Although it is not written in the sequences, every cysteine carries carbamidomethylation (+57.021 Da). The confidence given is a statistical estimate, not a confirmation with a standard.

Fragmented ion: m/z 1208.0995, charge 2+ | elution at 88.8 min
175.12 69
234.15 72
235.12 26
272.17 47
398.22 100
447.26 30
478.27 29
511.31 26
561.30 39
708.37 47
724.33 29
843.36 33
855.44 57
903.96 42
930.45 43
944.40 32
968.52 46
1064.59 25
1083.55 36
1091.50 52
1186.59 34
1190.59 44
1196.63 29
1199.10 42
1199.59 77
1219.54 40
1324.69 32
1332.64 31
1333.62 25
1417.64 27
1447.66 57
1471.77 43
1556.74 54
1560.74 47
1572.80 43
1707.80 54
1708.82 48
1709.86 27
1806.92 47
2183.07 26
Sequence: AYGETSPHTFQLDLFFNNVSK, 90%
Modifications: none
Formula: C111H159N27O34
Intensity explained: 65%
Source protein: Protein virilizer homolog (VIRMA, Q69YN4)
Residues: 58-78
Organism: Homo sapiens
Order not shown by the fragments: A1-S6, N18-V19, S20-K21
Peak identities: [(234.15, "y2 +SK"), (447.26, "y4 +NV"), (561.30, "y5 +N"), (708.37, "y6 +F"), (855.44, "y7 +F"), (968.52, "y8 +L"), (1083.55, "y9 +D"), (1196.63, "y10 +L"), (1324.69, "y11 +Q"), (1471.77, "y12 +F"), (1572.80, "y13 +T"), (1709.86, "y14 +H"), (1806.92, "y15 +P"), (903.96, "y15^2"), (843.36, "b8"), (944.40, "b9 +T"), (1091.50, "b10 +F"), (1219.54, "b11 +Q"), (1332.64, "b12 +L"), (1447.66, "b13 +D"), (724.33, "b13^2"), (1560.74, "b14 +L"), (1707.80, "b15 +F"), (1199.10, "precursor-H2O^2"), (1199.59, "precursor-NH3^2"), (235.12, "PH internal")]

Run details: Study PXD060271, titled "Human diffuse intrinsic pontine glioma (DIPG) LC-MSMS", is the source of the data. Organism of origin: Homo sapiens. Protein cleavage by trypsin. Mass spectrometer: Q Exactive HF. Fragmentation method: HCD.